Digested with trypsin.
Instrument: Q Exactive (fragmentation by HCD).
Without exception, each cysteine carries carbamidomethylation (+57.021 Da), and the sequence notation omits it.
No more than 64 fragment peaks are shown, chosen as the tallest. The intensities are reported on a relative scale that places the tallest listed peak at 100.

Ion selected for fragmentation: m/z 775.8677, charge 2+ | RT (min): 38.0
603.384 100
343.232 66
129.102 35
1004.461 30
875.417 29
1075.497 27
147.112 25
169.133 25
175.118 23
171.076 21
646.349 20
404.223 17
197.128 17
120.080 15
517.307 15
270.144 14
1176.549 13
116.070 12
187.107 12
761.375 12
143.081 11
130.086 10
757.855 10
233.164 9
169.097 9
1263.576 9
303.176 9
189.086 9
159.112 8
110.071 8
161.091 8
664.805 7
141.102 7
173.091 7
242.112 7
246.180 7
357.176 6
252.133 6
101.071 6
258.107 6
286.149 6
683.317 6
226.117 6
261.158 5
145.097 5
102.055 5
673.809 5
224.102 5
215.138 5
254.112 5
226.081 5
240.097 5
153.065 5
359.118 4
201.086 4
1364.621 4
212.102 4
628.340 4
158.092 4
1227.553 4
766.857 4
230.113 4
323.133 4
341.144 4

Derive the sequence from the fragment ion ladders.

The precursor ion (m/z 775.8677, charge 2+) has a neutral mass of 1549.721 Da.

y series, read from the C-terminus, starting from water plus a proton (19.018):
y1 175.118: +156.100 = R
y2 303.176: +128.058 = Q
y3 404.223: +101.047 = T
y4 517.307: +113.084 = L/I
y5 646.349: +129.042 = E
y6 761.375: +115.026 = D
y7 875.417: +114.042 = N
y8 1004.461: +129.044 = E
y9 1075.497: +71.036 = A
y10 1176.549: +101.052 = T
y11 1263.576: +87.027 = S
y12 1364.621: +101.045 = T
Delta mass, final y ion to intact peptide (MH+): 186.11 = a mass that would fit S + V

The steps fix (186.11 Da)TSTAENDELTQR, where a mass stands for residues that they leave open. I and L are not distinguished.

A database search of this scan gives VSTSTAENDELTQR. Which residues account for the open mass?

- VS: calculated 186.100, observed 186.11
The peptide's calculated mass is 1549.722 Da.

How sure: 99%
Ion assignments: {"1004.461": "y8", "875.417": "y7", "1075.497": "y9", "175.118": "y1", "646.349": "y5", "404.223": "y3", "517.307": "y4", "270.144": "b3-18", "1176.549": "y10", "187.107": "b2", "761.375": "y6", "169.097": "b2-18", "1263.576": "y11", "303.176": "y2", "159.112": "a2", "357.176": "b4-18", "101.071": "imm Q", "286.149": "y2-17", "102.055": "imm E", "673.809": "y12-18(2+)", "359.118": "int END", "1364.621": "y12", "628.340": "y5-18", "158.092": "y1-17", "766.857": "parent-18(2+)"}